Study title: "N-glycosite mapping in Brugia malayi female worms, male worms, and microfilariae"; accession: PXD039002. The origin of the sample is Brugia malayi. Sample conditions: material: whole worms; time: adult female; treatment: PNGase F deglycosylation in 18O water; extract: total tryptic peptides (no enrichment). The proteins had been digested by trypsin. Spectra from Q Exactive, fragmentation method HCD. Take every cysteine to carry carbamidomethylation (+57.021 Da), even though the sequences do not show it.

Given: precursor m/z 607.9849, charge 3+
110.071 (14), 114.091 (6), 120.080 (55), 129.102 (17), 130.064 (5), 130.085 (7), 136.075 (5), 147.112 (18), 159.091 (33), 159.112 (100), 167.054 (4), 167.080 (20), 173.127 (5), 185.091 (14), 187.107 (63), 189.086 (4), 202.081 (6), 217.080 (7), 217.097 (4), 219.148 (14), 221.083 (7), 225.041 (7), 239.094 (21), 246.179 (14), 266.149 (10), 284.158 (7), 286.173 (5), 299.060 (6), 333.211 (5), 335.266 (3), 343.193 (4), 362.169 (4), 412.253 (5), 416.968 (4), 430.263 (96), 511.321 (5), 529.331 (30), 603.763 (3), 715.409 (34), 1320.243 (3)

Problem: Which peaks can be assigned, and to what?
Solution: 120.080 [imm F], 129.102 [y1-H2O], 130.085 [y1-NH3], 147.112 [y1], 159.091 [imm W], 159.112 [a2], 167.080 [PS-H2O internal], 185.091 [PS internal], 187.107 [b2], 189.086 [DT-CO internal], 202.081 [SN internal], 217.080 [DT internal], 246.179 [y2], 266.149 [VPS-H2O internal], 284.158 [VPS internal], 286.173 [b3], 333.211 [y3], 362.169 [VFD internal], 412.253 [y4-H2O], 430.263 [y4], 511.321 [y5-H2O], 529.331 [y5], 715.409 [y6]

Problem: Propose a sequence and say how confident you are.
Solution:
- SVVFDTGSSNLWVPSVK (confident, 99%)

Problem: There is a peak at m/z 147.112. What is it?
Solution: The peak at m/z 147.112 belongs to y1, i.e. the last residue (K), charge 1+.